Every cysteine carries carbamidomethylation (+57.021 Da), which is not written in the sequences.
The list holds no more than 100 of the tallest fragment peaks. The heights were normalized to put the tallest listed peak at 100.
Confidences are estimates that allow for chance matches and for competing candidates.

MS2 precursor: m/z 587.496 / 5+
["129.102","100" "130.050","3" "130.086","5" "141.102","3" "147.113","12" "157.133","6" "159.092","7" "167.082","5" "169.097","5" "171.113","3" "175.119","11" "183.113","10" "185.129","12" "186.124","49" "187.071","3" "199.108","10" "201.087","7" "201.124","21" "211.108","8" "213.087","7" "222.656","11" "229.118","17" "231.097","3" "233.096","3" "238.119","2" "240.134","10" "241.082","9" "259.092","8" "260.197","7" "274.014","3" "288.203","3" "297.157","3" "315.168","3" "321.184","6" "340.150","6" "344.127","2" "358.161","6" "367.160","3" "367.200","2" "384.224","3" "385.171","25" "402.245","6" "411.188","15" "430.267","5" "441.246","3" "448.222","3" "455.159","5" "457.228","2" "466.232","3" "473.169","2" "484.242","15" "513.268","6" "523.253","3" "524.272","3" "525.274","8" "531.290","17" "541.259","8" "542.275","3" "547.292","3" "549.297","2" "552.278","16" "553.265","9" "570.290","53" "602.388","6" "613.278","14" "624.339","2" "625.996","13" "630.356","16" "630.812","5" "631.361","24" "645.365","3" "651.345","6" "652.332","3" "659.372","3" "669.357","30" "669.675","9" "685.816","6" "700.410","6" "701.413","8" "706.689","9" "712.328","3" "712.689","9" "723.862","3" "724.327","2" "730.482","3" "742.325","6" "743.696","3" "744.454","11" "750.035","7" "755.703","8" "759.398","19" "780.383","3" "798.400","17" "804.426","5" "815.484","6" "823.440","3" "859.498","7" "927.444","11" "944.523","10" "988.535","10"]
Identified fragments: y1-H2O (129.10), b6 (570.29), b2 (186.12), b7 (669.36), int. PTGE (385.17), y13²⁺ (759.40), b8 (798.40), b6-H2O (552.28), int. EKPE (484.24), y16³⁺ (626.00), y1 (147.11), b9 (927.44), y17³⁺ (669.68), y18³⁺ (712.69), b6-NH3 (553.27), y19³⁺ (755.70), y2 (260.20), b7-H2O (651.35), int. EVE (358.16), y5 (602.39), int. EVE-H2O (340.15), y1-NH3 (130.09), b2-NH3 (169.10), y7²⁺ (430.27), y14²⁺ (823.44), b8-H2O (780.38), b7-NH3 (652.33), y6 (730.48), b4 (384.22), b5 (441.25), y14³⁺ (549.30), b4-NH3 (367.20)
Best hit: GKPTGEVEEMTEKPEMTAEEKQTLLK (99%)
Monoisotopic mass: 2932.4409 Da
Bonds covered: 15 of 25
From protein: Cilia- and flagella-associated protein 36 (CFAP36, Q96G28)
Measured neutral mass: 2932.444 Da
Residues whose order the peaks leave open: G1-K2, P3-T4, T11-E12, P14-E19, Q22-L24

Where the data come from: The sample was obtained from Homo sapiens. The protease here was trypsin. Fragmented by HCD.